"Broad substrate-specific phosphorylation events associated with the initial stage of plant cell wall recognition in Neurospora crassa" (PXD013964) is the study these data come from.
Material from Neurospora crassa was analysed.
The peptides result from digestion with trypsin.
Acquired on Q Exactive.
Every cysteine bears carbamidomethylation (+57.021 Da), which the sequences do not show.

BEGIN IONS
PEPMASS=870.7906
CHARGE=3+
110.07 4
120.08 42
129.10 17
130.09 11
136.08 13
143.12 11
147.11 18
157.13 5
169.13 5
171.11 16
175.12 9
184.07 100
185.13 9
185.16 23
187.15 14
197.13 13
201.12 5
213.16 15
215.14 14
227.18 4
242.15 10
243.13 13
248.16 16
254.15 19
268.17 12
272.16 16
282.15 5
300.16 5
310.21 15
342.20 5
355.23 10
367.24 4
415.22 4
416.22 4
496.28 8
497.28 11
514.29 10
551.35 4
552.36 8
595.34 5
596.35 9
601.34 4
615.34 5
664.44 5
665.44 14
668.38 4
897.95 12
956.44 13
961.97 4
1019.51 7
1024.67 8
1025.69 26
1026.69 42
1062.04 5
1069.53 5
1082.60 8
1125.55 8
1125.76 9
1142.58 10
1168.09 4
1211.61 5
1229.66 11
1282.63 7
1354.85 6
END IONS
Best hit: VLDPSRPFLGFVAAAIGCLDQITK with a sodium ion in place of a proton (+21.982 Da); the site is not settled
Reliability: tentative, 40%
Observed mass: 2609.350 Da
Annotated peaks: 120.08 (imm. F) | 129.10 (y1-H2O) | 130.09 (y1-NH3) | 147.11 (y1) | 185.16 (a2) | 213.16 (b2) | 242.15 (internal VAA) | 248.16 (y2) | 615.34 (b11^2+) | 668.38 (b6) | 956.44 (y8) | 1069.53 (y9) | 1082.60 (b10) | 1125.55 (b21^2+) | 1211.61 (y11) | 1229.66 (b11) | 1282.63 (y12)